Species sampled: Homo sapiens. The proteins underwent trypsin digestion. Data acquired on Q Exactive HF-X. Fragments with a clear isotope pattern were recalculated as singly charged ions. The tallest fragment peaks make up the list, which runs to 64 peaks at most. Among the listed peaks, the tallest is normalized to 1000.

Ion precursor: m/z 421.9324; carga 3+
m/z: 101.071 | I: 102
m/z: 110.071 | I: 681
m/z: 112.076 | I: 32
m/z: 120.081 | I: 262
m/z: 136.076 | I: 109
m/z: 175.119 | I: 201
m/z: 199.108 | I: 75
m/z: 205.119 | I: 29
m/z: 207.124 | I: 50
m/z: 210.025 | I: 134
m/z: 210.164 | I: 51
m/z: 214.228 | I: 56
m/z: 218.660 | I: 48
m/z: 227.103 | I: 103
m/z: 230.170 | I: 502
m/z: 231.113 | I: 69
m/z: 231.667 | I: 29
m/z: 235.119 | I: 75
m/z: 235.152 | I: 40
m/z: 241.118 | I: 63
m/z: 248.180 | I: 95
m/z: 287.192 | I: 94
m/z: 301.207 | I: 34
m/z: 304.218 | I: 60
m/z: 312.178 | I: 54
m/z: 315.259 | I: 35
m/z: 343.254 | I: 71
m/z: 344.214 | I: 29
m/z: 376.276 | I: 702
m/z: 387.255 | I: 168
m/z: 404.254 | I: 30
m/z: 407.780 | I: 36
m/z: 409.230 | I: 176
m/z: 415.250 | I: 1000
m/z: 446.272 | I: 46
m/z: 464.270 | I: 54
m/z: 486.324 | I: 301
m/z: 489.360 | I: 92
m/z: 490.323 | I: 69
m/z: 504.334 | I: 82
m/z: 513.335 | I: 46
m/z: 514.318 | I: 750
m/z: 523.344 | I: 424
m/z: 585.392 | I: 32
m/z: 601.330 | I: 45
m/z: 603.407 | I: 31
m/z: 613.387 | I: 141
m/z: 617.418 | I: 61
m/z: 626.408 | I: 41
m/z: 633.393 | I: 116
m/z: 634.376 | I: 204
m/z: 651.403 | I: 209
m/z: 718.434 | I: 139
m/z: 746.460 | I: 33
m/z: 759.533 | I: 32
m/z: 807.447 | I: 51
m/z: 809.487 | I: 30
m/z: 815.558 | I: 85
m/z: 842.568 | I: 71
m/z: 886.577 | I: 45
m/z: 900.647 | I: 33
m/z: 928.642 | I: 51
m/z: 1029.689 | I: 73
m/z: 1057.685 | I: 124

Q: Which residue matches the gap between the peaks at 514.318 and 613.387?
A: Difference 99.069, in line with valine (V) (residue mass 99.068).

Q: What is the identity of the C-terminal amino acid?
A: K (lysine).

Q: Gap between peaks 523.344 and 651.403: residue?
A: They sit 128.059 apart, and that matches glutamine (Q) (residue mass 128.059).

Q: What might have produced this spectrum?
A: {"[+229.1629]-GQVVQFK[+229.1629]": "99%"}

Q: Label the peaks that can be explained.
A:
376.276	y1
523.344	y2
651.403	y3
287.192	b1
415.250	b2
514.318	b3
613.387	b4
633.393	y3-H2O
634.376	y3-NH3
387.255	a2
486.324	a3
585.392	a4
101.071	imm(Q)
120.081	imm(F)
230.170	cleaved tag

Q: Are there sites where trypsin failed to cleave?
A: No, none.